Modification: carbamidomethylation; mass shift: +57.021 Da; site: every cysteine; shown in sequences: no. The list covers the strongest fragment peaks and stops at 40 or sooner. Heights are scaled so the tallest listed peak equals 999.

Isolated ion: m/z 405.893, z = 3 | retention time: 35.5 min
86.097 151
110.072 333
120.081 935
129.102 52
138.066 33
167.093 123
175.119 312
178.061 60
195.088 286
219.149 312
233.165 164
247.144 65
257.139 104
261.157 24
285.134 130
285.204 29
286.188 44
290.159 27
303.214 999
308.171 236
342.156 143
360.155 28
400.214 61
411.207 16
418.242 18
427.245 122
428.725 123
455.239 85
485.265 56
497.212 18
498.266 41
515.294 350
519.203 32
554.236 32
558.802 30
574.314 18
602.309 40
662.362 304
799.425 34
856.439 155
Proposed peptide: VFIGHFPDKR
ID confidence: 0.99
Mods: none; Theoretical neutral mass: 1214.6560 Da; Share of listed intensity explained: 90%; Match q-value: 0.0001; From protein: phosphoenolpyruvate carboxykinase (GTP) (DPMN_174514, A0A9D4E6I1); Location: 237-246; Residues whose order the peaks leave open: none
Annotation:
303.214,y2
120.081,F immonium
515.294,y4
110.072,H immonium
175.119,y1
219.149,a2
662.362,y5
195.088,internal GH
308.171,internal IGH
856.439,y7
86.097,L/I immonium
342.156,internal GHF
285.134,internal HF
428.725,y7 2+
167.093,internal GH-CO
257.139,internal HF-CO
455.239,internal FIGH
247.144,b2
400.214,y6 2+
485.265,y8 2+
286.188,y2-NH3
498.266,y4-NH3
799.425,y6
558.802,y9 2+
285.204,y2-H2O
360.155,internal FPD
418.242,y3
497.212,internal HFPD

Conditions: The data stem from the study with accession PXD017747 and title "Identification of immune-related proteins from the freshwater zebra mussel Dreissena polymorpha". Origin (species): Dreissena polymorpha. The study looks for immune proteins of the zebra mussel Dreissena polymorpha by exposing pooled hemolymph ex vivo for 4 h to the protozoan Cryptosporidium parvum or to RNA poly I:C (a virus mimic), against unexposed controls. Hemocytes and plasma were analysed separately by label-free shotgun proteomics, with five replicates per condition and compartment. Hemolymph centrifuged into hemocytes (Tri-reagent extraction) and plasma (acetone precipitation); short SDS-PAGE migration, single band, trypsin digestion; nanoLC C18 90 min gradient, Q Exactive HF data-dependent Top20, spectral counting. The sample was digested using trypsin. For these measurements the instrument was Q Exactive HF.